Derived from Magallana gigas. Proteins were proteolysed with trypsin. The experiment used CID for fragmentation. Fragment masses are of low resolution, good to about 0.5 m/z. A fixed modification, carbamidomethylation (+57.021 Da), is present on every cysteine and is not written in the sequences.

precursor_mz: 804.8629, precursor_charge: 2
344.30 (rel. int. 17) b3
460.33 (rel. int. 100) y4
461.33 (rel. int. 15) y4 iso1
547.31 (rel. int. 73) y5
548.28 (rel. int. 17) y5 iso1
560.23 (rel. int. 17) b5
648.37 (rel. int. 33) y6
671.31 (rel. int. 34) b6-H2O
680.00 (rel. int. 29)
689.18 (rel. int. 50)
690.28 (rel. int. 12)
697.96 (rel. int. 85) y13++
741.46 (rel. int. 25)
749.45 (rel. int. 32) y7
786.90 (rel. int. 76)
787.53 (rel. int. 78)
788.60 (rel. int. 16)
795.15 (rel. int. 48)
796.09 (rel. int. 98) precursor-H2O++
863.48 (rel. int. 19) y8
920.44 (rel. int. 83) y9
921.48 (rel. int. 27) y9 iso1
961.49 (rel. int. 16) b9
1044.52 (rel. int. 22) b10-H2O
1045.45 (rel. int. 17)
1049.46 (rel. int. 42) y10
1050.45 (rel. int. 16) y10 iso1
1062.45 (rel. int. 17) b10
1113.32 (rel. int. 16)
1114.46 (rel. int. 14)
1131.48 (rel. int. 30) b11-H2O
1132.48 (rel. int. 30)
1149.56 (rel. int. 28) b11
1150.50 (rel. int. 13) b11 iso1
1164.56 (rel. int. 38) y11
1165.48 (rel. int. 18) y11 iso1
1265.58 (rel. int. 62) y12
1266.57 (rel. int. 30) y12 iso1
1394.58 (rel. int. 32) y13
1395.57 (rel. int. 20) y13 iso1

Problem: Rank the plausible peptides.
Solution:
  TLETDEGNTTSPTDK, probability 99%

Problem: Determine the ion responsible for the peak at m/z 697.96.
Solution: m/z 697.96 is assigned as y13++, that is, the last 13 residues (ETDEGNTTSPTDK), charge 2+.

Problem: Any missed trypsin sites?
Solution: Missed sites: 0.